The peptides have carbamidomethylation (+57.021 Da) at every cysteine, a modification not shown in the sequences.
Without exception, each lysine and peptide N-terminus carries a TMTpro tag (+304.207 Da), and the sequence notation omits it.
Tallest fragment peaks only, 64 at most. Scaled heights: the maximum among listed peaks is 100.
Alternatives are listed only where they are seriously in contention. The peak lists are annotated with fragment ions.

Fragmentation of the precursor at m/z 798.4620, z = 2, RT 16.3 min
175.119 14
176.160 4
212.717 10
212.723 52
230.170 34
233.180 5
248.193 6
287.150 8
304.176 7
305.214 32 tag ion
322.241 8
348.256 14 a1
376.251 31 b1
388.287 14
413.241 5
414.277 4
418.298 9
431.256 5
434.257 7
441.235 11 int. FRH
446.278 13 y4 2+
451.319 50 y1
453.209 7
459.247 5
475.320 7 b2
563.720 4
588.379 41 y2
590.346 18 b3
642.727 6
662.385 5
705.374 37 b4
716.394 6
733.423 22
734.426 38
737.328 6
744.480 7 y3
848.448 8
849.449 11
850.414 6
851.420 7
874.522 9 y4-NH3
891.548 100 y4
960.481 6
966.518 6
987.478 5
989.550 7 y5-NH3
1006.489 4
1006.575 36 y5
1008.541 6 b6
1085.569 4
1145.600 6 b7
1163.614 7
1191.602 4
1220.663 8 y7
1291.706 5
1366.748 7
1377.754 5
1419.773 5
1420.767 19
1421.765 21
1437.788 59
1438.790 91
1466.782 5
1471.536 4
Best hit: AVDDFRHK (99%)
Mods: only the fixed ones | Formula: C59[13C]14H116N16[15N]4O19 | Calculated monoisotopic mass: 1594.9077 Da | Precursor mass error: +1.1 ppm | Share of listed intensity explained: 43% | Backbone bonds with an ion: 7 of 7 | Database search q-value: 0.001 | Order not shown by the fragments: none

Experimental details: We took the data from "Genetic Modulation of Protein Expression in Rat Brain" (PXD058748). Taxonomy: Rattus norvegicus. Sample conditions: material: whole brain. Digestion of the proteins employed trypsin. The peptide ions were fragmented by HCD; the mass spectrometer was Orbitrap Fusion.